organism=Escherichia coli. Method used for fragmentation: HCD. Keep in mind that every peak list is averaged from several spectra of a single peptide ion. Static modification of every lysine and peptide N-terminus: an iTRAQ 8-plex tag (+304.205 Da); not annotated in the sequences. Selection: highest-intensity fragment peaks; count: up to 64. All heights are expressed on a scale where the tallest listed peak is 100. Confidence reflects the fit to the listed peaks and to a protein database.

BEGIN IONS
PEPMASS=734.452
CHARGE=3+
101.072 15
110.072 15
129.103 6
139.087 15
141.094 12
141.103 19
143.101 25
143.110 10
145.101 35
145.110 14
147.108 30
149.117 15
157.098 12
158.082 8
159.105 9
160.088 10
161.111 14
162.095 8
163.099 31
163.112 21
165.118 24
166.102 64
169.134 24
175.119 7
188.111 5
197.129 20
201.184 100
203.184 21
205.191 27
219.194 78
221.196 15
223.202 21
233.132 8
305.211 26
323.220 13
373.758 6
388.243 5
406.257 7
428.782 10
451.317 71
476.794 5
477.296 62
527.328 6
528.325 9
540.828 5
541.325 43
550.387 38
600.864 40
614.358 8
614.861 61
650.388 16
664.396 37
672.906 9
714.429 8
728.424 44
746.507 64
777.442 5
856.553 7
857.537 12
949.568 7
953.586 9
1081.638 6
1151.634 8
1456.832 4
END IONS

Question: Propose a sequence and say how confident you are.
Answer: TKDQFVQPVVK 99%

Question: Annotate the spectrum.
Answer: {"101.07": "Imm-Q", "305.21": "tag ion", "373.76": "y4^2", "406.26": "b1", "451.32": "y1", "477.30": "b3^2", "541.33": "b4^2", "550.39": "y2", "614.86": "b5^2", "664.40": "b6^2", "728.42": "b7^2", "746.51": "y4", "857.54": "y5-NH3", "953.59": "b3", "1081.64": "b4"}

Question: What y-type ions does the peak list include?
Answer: y1, y2 and y4.